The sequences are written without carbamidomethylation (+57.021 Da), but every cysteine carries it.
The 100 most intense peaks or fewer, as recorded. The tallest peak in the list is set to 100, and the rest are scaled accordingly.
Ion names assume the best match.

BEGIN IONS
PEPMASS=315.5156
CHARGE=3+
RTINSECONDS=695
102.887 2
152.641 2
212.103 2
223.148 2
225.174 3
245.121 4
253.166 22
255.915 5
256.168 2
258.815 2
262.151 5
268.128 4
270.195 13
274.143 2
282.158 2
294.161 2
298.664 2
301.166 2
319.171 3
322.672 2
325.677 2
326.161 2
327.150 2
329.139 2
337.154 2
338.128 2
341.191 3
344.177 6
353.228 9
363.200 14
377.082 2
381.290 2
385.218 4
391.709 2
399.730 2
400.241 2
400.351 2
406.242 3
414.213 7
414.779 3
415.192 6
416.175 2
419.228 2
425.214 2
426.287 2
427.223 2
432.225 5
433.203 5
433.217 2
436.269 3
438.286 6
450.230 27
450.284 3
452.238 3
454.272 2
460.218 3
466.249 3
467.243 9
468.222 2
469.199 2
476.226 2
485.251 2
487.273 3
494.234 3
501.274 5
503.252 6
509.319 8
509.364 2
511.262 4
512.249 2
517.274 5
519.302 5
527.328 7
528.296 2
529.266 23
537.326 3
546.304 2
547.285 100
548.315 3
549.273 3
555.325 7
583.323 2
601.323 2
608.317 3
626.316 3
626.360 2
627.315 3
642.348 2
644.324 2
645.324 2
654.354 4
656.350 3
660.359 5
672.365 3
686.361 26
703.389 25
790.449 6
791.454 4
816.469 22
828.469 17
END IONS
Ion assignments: y5++ = 274.143; y7-H2O++ = 399.730; y4 = 419.228; y5-H2O = 529.266; y5 = 547.285; b5 = 583.323; y6-NH3 = 686.361; y6 = 703.389; y7 = 816.469
Top candidate: QIRQGNTK - about even, 50%
Precursor neutral mass: 943.525 Da

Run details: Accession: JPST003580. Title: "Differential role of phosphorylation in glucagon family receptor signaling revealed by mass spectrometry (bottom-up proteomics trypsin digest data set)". The sample material stems from Homo sapiens. Conditions of this sample: strain: FreeStyle 293-F; material: cells; treatment: vehicle (DMSO); time: 10 min. Protein digestion was performed with trypsin.